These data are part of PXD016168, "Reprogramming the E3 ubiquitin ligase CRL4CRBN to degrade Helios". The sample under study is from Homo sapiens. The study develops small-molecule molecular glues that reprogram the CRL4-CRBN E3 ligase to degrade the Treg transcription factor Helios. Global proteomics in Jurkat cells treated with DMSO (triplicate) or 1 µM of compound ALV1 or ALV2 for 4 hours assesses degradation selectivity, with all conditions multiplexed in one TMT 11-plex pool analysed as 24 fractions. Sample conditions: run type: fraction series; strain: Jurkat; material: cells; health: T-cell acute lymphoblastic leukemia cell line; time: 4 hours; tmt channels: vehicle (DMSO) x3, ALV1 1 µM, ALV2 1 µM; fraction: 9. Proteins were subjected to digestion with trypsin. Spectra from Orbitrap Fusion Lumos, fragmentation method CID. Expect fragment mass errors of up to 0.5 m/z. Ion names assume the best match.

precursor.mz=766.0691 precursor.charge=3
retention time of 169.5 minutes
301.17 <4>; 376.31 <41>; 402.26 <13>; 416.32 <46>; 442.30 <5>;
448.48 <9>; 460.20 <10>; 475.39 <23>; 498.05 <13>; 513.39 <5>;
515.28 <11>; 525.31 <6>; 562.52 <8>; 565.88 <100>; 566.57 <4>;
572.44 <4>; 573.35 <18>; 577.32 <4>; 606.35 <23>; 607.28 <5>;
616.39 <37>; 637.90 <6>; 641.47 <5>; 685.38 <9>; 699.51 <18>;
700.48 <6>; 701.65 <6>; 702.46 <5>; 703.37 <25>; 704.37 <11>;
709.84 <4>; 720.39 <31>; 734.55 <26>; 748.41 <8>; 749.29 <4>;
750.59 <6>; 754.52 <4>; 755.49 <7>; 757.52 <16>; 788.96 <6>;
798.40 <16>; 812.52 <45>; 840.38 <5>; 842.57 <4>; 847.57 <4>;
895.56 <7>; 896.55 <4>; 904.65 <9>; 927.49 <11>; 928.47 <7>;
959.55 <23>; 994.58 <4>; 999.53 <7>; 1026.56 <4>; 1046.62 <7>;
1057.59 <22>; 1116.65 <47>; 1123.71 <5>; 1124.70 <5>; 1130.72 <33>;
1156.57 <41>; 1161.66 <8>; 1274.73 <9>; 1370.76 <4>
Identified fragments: [(448.48, "b6++"), (498.05, "b7++"), (606.35, "y5"), (607.28, "y5 iso1"), (685.38, "y6-H2O or b10++"), (699.51, "b4"), (700.48, "b4 iso1"), (703.37, "y6"), (704.37, "y6 iso1"), (840.38, "y7"), (847.57, "y15-H2O++"), (895.56, "b6"), (896.55, "b6 iso1"), (927.49, "y8"), (928.47, "y8 iso1"), (994.58, "b7"), (1026.56, "y9"), (1123.71, "b8"), (1124.70, "b8 iso1")]
Candidate peptides:
#1 (tmt)-ELLNPVVEFVSHPST(-h2o)TC(cam)R - 0.30
#2 (tmt)-ELLNPVVEFVSHPSTT(-h2o)C(cam)R - 0.30
#3 (tmt)-ELLNPVVEFVSHPS(-h2o)TTC(cam)R - 0.20
#4 (tmt)-ELLNPVVEFVS(-h2o)HPSTTC(cam)R - 0.10
From protein: DNA-dependent protein kinase catalytic subunit (PRKDC, P78527); Location: 2453-2470; Organism: Homo sapiens; Measured neutral mass: 2295.185 Da